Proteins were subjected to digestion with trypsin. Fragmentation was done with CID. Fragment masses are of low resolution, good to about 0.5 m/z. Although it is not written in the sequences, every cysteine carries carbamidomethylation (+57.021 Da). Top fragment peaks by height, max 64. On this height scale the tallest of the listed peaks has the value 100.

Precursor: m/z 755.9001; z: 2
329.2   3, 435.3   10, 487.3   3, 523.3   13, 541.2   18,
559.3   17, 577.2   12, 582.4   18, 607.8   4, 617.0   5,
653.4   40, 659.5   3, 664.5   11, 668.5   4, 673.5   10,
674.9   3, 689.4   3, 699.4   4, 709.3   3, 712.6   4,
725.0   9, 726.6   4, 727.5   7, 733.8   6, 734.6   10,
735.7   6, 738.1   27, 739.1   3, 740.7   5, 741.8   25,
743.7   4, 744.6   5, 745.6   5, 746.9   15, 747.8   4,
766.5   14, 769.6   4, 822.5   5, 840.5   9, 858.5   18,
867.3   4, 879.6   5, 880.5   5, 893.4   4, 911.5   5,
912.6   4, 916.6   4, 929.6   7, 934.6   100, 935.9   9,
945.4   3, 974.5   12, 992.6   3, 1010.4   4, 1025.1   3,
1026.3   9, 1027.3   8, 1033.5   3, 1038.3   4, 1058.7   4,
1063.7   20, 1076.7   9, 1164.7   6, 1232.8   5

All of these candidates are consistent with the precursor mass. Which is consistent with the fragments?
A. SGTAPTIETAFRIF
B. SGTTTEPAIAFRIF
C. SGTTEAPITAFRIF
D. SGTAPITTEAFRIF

B, that is, SGTTTEPAIAFRIF. Tally of matched b and y ions: 10 for A, 16 for B, 12 for C and 10 for D.

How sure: almost certain
Matched peaks: y3 at 435.3; y4 at 582.4; y5 at 653.4; y6 at 766.5; y8 at 934.6; y9 at 1063.7; y10 at 1164.7; b6 at 577.2; b9 at 858.5; b10 at 929.6; b11 at 1076.7; b12 at 1232.8; b13++ at 673.5; y8-H2O at 916.6; b4-H2O at 329.2; b6-H2O at 559.3; b8-H2O at 727.5; b9-H2O at 840.5; b10-H2O at 911.5; b11-H2O at 1058.7; precursor-H2O++ at 746.9; b10-H2O M+1 at 912.6